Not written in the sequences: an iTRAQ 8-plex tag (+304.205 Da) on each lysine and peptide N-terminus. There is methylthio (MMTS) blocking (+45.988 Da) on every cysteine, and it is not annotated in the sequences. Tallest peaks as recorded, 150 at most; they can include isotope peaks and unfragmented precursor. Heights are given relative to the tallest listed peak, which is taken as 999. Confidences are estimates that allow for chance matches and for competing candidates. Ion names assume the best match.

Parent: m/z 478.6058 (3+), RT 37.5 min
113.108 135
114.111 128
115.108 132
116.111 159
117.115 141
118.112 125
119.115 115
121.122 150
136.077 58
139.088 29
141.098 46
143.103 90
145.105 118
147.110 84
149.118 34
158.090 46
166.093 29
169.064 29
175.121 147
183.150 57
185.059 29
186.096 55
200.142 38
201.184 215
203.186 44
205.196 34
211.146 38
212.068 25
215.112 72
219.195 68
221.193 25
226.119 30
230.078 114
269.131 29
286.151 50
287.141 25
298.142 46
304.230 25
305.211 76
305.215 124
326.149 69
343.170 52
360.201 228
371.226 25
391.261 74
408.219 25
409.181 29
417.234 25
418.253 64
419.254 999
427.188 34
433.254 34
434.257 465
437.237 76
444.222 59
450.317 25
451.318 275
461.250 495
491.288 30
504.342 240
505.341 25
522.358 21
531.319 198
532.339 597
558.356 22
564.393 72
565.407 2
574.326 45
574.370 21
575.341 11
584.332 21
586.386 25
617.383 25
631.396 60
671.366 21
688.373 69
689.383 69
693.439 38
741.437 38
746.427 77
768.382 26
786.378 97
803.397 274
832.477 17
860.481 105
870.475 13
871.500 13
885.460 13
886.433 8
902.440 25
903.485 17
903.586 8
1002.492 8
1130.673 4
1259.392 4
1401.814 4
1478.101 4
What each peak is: y(1) +R 175.121, y(3) +GQ 360.201, y(4) +T 461.250, y(5) +I 574.326, y(6) +N 688.373, y(7) +D 803.397, b(1) +N 419.254, b(2) +L 532.339, b(3) +V 631.396, b(4) +D 746.427, b(5) +N 860.481, y(1)-NH3 158.090, y(2)-NH3 286.151, y(3)-NH3 343.170, y(4)-NH3 444.222, y(7)-NH3 786.378, y(8)-NH3 885.460, a(1) 391.261, a(2) 504.342, a(5) 832.477, DN internal 230.078, intact tag 305.211, reporter ion 113.108, reporter ion 114.111, reporter ion 115.108, reporter ion 116.111, reporter ion 117.115, reporter ion 118.112, reporter ion 119.115, reporter ion 121.122, a(2)+i 505.341
Leading candidate: NLVDNITGQR 99%
Calculated monoisotopic mass: 1432.7941 Da
Error: +1.0 ppm
Cleavages seen: 8 of 9
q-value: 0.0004
Protein's organism: Homo sapiens
Neutral mass: 1432.796 Da

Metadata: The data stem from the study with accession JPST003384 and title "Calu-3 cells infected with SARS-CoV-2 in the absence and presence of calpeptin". Species sampled: Homo sapiens. Experimental condition: strain: Calu-3; material: cells. Protease used: trypsin. Data were collected on TripleTOF 5600.